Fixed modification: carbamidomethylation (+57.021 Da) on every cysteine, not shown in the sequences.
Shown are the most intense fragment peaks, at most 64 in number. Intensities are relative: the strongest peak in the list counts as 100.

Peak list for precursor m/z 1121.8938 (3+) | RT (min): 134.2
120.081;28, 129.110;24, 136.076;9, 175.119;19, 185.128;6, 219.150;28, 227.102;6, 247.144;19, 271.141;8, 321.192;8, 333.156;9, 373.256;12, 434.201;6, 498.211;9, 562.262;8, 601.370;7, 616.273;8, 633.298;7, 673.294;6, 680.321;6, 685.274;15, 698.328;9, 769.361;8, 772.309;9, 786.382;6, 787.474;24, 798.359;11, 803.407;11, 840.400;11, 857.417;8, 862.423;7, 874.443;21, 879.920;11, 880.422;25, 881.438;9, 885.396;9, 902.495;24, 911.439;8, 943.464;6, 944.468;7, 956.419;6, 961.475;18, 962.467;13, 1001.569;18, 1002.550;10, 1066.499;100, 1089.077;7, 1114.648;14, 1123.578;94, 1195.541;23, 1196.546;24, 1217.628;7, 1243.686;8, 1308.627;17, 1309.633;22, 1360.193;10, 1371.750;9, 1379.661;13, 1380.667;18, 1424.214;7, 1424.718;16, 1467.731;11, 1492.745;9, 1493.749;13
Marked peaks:
| m/z | ion |
|---|---|
| 175.119 | y1 |
| 498.211 | y3 |
| 698.328 | y5 |
| 769.361 | y6 |
| 840.400 | y7 |
| 1066.499 | y9 |
| 1195.541 | y10 |
| 1308.627 | y11 |
| 1379.661 | y12 |
| 1492.745 | y13 |
| 271.141 | b3 |
| 434.201 | b4 |
| 562.262 | b5 |
| 633.298 | b6 |
| 803.407 | b8 |
| 874.443 | b9 |
| 961.475 | b10 |
| 680.321 | y5-H2O |
| 616.273 | b6-NH3 |
| 673.294 | b7-NH3 |
| 786.382 | b8-NH3 |
| 857.417 | b9-NH3 |
| 943.464 | b10-H2O |
| 685.274 | int PENSEQ |
| 136.076 | imm Y |
| 944.468 | b10-H2O isotope |
| 1196.546 | y10 isotope |
| 1309.633 | y11 isotope |
| 1380.667 | y12 isotope |
| 1493.749 | y13 isotope |
Proposed peptides:
#1 QAAYQAGLASPENSEQLIIALEPEAASIYCR (confidence 0.99)
Modifications: only the fixed ones
Calculated monoisotopic mass: 3362.6453 Da
Explained intensity: 47%
Neutral mass: 3362.660 Da

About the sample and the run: The sample analysed here came from Homo sapiens. Experimental condition: material: brain tissue, entorhinal cortex; clinical group: Alzheimer's disease (Braak stage III-IV); extract: NAS-d3 chemical acetylation, unenriched peptides (global proteome and acetylome). The enzyme used for digestion was trypsin. Tandem mass spectra were obtained on Q Exactive HF by means of HCD fragmentation.